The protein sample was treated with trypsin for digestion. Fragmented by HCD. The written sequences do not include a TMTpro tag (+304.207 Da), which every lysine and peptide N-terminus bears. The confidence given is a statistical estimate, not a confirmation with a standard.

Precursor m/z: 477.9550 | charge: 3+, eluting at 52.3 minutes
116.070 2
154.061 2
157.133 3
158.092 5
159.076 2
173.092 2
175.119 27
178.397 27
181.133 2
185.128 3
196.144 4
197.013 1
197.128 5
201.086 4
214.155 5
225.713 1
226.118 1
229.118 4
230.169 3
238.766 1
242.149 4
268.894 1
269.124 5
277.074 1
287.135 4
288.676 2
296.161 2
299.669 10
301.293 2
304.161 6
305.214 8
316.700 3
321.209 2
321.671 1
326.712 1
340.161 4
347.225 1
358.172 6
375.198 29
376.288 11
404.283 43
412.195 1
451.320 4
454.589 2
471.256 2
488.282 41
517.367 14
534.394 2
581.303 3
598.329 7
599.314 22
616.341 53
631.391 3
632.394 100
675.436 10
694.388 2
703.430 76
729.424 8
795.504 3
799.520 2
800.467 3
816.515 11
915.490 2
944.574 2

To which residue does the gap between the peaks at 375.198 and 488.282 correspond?
The gap comes to 113.084. The residue that fits is leucine or isoleucine (L/I), residue mass 113.084.

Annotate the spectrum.
632.394 [b3]; 703.430 [b4]; 616.341 [y5]; 404.283 [b1]; 488.282 [y4]; 375.198 [y3]; 175.119 [y1]; 599.314 [y5-NH3]; 517.367 [b2]; 376.288 [a1]; 816.515 [b5]; 675.436 [a4]; 299.669 [y5-H2O 2+]; 729.424 [y6]; 305.214 [tag ion]; 598.329 [y5-H2O]; 358.172 [y3-NH3]; 304.161 [y2]; 214.155 [internal LQ-CO]; 158.092 [y1-NH3]; 242.149 [internal LQ]; 201.086 [internal AE]; 229.118 [internal LD]; 287.135 [y2-NH3]; 157.133 [internal AL-CO]; 185.128 [internal AL]; 800.467 [y7]; 915.490 [y8]; 944.574 [b6]; 173.092 [internal AE-CO]; 471.256 [y4-NH3]

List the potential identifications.
VLDALQLAER
Conf.: 99%
Runners-up: none

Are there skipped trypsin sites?
The peptide contains none.

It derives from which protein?
U3 small nucleolar RNA-associated protein 14 (UTP14, Q04500), residues 16 to 25.

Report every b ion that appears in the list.
b1, b2, b3, b4, b5 and b6.